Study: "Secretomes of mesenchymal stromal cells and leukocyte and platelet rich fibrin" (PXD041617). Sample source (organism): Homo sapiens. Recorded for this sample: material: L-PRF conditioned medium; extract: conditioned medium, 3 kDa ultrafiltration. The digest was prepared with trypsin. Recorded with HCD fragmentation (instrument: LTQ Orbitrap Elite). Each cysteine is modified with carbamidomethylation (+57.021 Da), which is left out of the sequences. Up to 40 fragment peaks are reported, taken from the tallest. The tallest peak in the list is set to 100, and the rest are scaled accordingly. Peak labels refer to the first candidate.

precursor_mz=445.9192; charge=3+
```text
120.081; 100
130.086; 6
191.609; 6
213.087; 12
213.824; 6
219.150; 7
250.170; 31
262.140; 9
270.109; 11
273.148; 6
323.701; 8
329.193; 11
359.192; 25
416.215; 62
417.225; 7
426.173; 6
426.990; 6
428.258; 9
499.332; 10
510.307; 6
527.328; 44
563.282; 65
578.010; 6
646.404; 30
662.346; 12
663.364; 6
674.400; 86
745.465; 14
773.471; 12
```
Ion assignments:
262.140: y2 +DK
359.192: y3 +P
416.215: y4 +G
563.282: y5 +F
662.346: y6 +V
329.193: b3 +TAR
428.258: b4 +V
527.328: b5 +V
674.400: b6 +F
773.471: b7 +V
130.086: y1-17
510.307: b5-17
499.332: a5
646.404: a6
213.087: internal PD
270.109: internal GPD
120.081: imm(F)
Peptide call: TARVVFVFGPDK
Chance of being right: 99%
Other candidates: none found
Molecular formula: C63H98N16O16
Calculated mass: 1334.7347 Da
Error: +0.8 ppm
Matched intensity: 83%
Bond coverage: 8 of 11
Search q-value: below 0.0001
Species: Homo sapiens
Measured neutral mass: 1334.736 Da
Termini: one end was not made by the enzyme